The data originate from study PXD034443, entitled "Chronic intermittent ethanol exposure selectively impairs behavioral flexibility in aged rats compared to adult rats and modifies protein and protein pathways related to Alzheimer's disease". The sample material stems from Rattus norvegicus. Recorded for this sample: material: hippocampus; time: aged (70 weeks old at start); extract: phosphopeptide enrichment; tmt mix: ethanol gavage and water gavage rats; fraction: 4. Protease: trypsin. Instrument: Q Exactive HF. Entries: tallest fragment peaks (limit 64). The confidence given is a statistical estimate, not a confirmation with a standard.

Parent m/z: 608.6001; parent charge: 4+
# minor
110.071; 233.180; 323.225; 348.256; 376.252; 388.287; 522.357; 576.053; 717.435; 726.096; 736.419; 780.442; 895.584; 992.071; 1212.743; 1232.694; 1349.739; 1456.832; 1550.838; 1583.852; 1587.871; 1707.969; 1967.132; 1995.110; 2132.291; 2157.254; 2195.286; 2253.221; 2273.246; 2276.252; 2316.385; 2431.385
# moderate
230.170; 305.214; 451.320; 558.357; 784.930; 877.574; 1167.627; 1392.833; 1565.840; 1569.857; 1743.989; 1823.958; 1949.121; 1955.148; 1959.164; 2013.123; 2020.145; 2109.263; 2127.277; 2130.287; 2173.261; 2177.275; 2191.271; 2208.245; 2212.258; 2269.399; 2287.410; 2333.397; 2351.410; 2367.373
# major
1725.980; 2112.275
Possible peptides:
1. (tmtpro)-AK(tmtpro)S(ph)PM(ox)K(tmtpro)EEAK(tmtpro) [fairly high]
Formula: C79[13C]28H184N17[15N]8O32PS | Precursor error: +0.5 ppm | Explained intensity: 15% | Bond coverage: 6 of 9 | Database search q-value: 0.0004 | Protein match: Neurofilament heavy polypeptide (Nefh, P16884) | Protein positions: 806-815 | Observed mass: 2430.371 Da | Residues the ladder does not order: K2-S3, P4-M5
Marked peaks:
305.214,tag ion
348.256,a1
376.252,b1
451.320,y1
522.357,y2
780.442,y4
877.574,b3-H3PO4
1212.743,y5
1392.833,y7-CH4SO
1456.832,y7
2431.385,prec